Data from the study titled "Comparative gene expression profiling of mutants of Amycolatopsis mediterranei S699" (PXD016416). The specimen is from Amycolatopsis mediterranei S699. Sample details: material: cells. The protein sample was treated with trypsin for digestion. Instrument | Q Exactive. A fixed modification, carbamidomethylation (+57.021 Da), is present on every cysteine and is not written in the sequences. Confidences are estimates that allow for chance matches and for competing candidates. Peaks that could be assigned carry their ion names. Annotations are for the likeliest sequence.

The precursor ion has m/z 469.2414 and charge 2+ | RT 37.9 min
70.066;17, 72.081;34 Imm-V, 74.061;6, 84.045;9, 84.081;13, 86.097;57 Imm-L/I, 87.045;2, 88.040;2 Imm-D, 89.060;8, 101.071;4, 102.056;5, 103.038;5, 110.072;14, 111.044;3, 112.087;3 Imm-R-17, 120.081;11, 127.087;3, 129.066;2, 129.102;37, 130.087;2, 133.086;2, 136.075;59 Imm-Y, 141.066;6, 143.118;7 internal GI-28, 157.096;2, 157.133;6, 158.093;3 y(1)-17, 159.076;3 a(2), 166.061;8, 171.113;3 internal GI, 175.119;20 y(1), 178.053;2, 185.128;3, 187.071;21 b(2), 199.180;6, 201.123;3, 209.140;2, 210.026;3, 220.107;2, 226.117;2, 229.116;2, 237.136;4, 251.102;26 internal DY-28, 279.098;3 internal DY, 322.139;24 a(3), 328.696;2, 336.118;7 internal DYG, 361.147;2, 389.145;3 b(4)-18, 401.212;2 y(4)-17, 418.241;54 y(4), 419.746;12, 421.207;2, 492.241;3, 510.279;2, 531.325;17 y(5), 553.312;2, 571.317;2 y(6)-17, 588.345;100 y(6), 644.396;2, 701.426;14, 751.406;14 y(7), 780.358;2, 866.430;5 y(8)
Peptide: ADYGIGSVR
Probability correct: 0.99
Formula: C40H64N12O14
Calculated monoisotopic mass: 936.4665 Da
Error: +1.9 ppm
Matched intensity: 66%
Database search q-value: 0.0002
Source protein: YncI copper-binding domain-containing protein (RAM_00475, A0A9R0NQ68)
Residues: 70-78
Organism: Amycolatopsis mediterranei
Precursor neutral mass: 936.468 Da